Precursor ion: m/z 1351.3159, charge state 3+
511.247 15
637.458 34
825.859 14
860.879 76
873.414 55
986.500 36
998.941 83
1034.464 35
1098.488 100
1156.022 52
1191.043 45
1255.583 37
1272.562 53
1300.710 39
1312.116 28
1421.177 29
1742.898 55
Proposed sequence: PEEVHHGEEEVETFAFQ(deam)AEIAQLMSLIINTFYSNK, tentative; PEEVHHGEEEVETFAFQAEIAQLMSLIINTFYSNK picked at isotope +1, speculative
Observed mass: 4050.926 Da
Peak identities, taking the likeliest candidate: 511.247 (y4); 860.879 (b15++); 873.414 (y7); 986.500 (y8); 998.941 (b17++); 1034.464 (b18++); 1191.043 (b21++); 1272.562 (b11); 1742.898 (y15)

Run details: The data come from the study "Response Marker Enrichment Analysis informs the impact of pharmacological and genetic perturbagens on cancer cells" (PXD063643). The material is from Homo sapiens. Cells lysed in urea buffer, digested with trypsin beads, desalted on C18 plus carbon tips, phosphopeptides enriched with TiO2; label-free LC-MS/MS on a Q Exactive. Sample details: strain: MV4-11; material: acute myeloid leukaemia cell line cells; health: acute myeloid leukaemia; extract: phosphopeptide enrichment (TiO2). enzyme=trypsin. The instrument used was Q Exactive.